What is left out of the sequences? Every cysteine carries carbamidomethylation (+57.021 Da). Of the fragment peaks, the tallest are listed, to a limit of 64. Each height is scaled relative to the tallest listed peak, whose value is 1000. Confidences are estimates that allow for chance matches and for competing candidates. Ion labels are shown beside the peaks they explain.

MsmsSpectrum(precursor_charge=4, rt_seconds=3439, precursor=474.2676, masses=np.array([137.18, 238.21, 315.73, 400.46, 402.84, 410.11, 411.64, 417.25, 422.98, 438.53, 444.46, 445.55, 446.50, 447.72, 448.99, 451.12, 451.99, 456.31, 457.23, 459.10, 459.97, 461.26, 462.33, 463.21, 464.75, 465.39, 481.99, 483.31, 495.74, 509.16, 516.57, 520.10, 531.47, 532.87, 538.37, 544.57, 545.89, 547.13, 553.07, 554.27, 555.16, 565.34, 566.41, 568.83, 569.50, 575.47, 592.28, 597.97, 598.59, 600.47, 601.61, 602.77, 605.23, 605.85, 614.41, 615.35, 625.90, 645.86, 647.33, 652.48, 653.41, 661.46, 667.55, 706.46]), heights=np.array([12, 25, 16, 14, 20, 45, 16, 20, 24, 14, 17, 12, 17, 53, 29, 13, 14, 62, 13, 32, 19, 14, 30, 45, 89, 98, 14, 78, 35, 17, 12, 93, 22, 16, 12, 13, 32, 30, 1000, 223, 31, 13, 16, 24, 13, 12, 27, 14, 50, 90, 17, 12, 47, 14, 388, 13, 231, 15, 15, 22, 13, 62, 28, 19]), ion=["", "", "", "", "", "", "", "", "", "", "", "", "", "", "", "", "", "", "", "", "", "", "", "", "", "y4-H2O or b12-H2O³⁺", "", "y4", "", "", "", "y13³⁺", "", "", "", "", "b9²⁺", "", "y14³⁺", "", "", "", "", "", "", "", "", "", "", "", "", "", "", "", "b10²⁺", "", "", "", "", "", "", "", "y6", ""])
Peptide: TK(+8)VTR(+10)EEVEHIANLAR(+10)
ID confidence: 99%
Could also be: none close
Mods: a heavy SILAC label on K2, a heavy SILAC label on R5 and a heavy SILAC label on R16; Chemical formula: C61[13C]18H136N16[15N]10O26; Calculated monoisotopic mass: 1893.0426 Da; Error: -0.7 ppm; Bonds covered: 5 of 15; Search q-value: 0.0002; From protein: Aspartyl/glutamyl-tRNA(Asn/Gln) amidotransferase subunit C (gatC, A6QIC9); Residues: 2-17; Organism: Staphylococcus aureus

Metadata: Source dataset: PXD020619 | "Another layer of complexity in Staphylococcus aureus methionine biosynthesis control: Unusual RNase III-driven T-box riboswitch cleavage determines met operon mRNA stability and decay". Organism: Staphylococcus aureus subsp. aureus str. Newman. The sample was digested using trypsin. MS/MS fragmentation: CID. Fragment masses are of low resolution, good to about 0.5 m/z.